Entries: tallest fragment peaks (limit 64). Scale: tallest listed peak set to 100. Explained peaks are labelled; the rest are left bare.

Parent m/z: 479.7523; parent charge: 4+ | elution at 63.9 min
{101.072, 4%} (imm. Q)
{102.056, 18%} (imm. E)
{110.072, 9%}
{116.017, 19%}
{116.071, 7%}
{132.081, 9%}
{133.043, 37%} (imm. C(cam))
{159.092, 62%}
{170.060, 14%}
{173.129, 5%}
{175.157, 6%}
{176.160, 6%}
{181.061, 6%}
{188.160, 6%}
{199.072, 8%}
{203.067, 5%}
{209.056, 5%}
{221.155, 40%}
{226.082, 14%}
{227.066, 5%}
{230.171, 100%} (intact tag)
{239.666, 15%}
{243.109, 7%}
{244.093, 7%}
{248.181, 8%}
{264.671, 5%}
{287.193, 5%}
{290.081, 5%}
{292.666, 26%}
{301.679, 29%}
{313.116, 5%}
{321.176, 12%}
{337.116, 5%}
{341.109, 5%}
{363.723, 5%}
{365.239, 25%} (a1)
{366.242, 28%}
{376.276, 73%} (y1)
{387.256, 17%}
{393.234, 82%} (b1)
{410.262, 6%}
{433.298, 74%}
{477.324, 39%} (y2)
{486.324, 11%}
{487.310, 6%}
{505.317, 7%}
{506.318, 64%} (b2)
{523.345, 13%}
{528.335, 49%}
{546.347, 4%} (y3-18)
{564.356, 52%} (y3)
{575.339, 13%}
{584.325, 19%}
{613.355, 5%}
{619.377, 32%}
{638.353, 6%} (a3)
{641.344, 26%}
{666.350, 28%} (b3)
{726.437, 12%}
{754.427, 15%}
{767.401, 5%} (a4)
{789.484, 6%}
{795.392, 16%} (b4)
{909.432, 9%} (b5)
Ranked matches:
- [TMT6plex]-YIC[Carbamidomethyl]ENQDSISTK[TMT6plex], probability 99%
Mods: a TMT 6/10/11-plex tag on the N-terminus, carbamidomethylation on C3 and a TMT 6/10/11-plex tag on K12; Theoretical neutral mass: 1914.9763 Da; Error: +2.0 ppm; Explained intensity: 44%; Cleavages seen: 8 of 11; From protein: Albumin (ALB, P49064); Taxon: Felis catus; Neutral mass: 1914.980 Da

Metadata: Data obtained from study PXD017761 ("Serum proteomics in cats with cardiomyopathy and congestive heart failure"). organism=Felis catus. Conditions of this sample: material: serum. Protease for the digest: trypsin. Instrument of acquisition: Q Exactive.